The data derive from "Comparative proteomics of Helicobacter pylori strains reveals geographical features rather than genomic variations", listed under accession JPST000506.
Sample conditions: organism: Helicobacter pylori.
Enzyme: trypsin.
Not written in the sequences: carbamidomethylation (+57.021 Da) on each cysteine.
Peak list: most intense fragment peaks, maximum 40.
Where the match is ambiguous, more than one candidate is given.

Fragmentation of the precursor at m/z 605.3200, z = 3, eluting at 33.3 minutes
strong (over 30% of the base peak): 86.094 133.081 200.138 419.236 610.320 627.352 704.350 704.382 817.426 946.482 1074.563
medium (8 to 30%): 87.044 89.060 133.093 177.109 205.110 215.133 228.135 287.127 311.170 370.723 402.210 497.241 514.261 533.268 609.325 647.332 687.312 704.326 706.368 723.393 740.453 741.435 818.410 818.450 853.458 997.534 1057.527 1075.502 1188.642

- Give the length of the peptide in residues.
  The peptide is 16 residues long.

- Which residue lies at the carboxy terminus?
  Arginine, written R.

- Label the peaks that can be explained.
  419.236: y3
533.268: y4
647.332: y5
704.350: y6
817.426: y7
946.482: y8
1074.563: y9
228.135: b2
514.261: b5
627.352: b6
740.453: b7
997.534: b9
402.210: y3-NH3
687.312: y6-NH3
1057.527: y9-NH3
497.241: b5-NH3
609.325: b6-H2O
610.320: b6-NH3
723.393: b7-NH3
200.138: a2
86.094: Imm-L/I

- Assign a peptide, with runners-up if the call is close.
  NLANTLIQELGNNPFR (firm, 99%)

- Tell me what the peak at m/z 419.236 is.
  The m/z 419.236 peak is y3, meaning the last 3 residues (PFR), charge 1+.